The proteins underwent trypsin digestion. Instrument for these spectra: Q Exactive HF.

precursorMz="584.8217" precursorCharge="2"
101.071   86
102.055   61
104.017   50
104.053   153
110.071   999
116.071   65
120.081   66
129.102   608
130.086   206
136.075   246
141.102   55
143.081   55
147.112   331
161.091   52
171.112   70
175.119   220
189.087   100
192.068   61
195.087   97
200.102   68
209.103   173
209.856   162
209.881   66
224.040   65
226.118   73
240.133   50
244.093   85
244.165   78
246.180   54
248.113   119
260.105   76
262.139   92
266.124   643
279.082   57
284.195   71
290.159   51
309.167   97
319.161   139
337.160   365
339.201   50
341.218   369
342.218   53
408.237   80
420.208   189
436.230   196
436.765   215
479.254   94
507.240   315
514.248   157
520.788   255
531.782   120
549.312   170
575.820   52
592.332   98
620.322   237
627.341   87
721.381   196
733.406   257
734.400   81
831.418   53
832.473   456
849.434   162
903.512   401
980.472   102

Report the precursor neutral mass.
The neutral mass is 1167.629 Da, from (m/z − 1.00728) × 2.

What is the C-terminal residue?
The residue is lysine (K).

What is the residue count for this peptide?
Peptide length = 12 residues.

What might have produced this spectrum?
AGHAVLISTGDK
ID confidence: 0.99

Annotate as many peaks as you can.
mz,ion
101.07,a2
110.07,immonium H
129.10,y1-H2O
130.09,y1-NH3
147.11,y1
161.09,int(ST-CO)
171.11,int(AV)
189.09,int(ST)
195.09,int(GH)
209.10,int(HA)
248.11,b3-H2O
262.14,y2
266.12,b3
284.20,int(AVL)
309.17,a4
319.16,y3
337.16,b4
408.24,a5
420.21,y4
436.23,b5
507.24,y5
520.79,y10++
549.31,b6
620.32,y6
733.41,y7
832.47,y8
903.51,y9

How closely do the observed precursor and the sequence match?
Since the calculated m/z is 584.8197, the error works out to +3.5 ppm.

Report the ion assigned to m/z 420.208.
mz=420.208; ion=y4; description=the last 4 residues (TGDK), charge 1+

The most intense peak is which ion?
The peak at m/z 110.071 belongs to immonium H, i.e. the immonium ion of histidine.

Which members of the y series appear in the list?
y1, y2, y3, y4, y5, y6, y7, y8, y9 and y10.